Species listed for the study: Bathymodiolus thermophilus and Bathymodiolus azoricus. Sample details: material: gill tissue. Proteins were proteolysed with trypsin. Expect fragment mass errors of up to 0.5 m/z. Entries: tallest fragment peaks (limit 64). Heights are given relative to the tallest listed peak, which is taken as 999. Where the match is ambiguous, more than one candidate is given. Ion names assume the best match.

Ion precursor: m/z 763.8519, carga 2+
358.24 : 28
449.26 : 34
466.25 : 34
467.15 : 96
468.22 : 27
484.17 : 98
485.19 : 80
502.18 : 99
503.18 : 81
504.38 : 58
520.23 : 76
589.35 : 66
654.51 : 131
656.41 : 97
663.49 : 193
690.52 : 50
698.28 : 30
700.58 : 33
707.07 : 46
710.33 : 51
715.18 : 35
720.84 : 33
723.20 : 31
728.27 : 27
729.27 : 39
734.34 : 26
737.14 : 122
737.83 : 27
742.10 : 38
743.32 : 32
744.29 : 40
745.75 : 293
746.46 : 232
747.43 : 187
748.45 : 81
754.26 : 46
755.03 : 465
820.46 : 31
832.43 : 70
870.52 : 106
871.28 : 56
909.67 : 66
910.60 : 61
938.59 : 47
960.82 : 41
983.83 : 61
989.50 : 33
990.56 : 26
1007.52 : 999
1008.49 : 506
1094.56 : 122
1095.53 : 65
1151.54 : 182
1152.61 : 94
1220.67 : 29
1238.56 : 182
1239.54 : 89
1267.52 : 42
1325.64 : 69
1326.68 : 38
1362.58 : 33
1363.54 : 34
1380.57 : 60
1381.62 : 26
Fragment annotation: 589.35 [y5], 690.52 [y6], 747.43 [y7], 1007.52 [y9], 1094.56 [y10], 1151.54 [y11], 1238.56 [y12], 1325.64 [y13], 663.49 [y13²⁺], 520.23 [b6], 1267.52 [b13], 1380.57 [b14], 989.50 [y9-H2O], 1220.67 [y12-H2O], 654.51 [y13-H2O²⁺], 358.24 [b4-H2O], 502.18 [b6-H2O], 1362.58 [b14-H2O], 1363.54 [b14-NH3], 755.03 [precursor-H2O²⁺], 748.45 [y7+i], 1008.49 [y9+i], 1095.53 [y10+i], 1152.61 [y11+i], 1239.54 [y12+i], 1326.68 [y13+i], 1381.62 [b14+i]
Best candidate: NSSSGSPYGTDDVIK, probability 0.99
Calculated mass: 1525.6896 Da | Share of listed intensity explained: 63% | Bonds covered: 10 of 14 | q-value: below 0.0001 | Neutral mass: 1525.689 Da | Residues whose order the peaks leave open: N1-S2, P7-Y8, D11-V13